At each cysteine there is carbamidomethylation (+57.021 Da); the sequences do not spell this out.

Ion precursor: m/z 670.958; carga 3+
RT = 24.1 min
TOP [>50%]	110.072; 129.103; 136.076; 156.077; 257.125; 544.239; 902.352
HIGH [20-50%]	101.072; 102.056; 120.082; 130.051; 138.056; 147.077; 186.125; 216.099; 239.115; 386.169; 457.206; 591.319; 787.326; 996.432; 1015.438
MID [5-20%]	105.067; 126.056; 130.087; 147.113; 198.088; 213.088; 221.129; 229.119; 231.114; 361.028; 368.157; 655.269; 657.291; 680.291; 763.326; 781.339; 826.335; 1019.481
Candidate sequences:
1) GKDSYETSQLDDQSAETH	almost certain
PTMs: none | Molecular formula: C81H123N23O37 | Calculated monoisotopic mass: 2009.8450 Da | Share of listed intensity explained: 70% | Protein match: Osteopontin (SPP1, P10451) | Precursor neutral mass: 2009.852 Da
Ions assigned: 101.07 (immonium Q), 102.06 (immonium E), 110.07 (immonium H), 136.08 (immonium Y), 156.08 (y1), 186.13 (b2), 198.09 (SQ-H2O internal), 216.10 (SQ internal), 229.12 (LD internal), 239.12 (y2-H2O), 257.13 (y2), 368.16 (y3-H2O), 386.17 (y3), 457.21 (y4), 544.24 (y5), 655.27 (y6-NH3), 657.29 (y12-H2O++), 680.29 (b6), 763.33 (b7-H2O), 781.34 (b7), 787.33 (y7), 902.35 (y8), 996.43 (b9), 1015.44 (y9)

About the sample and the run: Organism(s): Homo sapiens. Fragmented using HCD.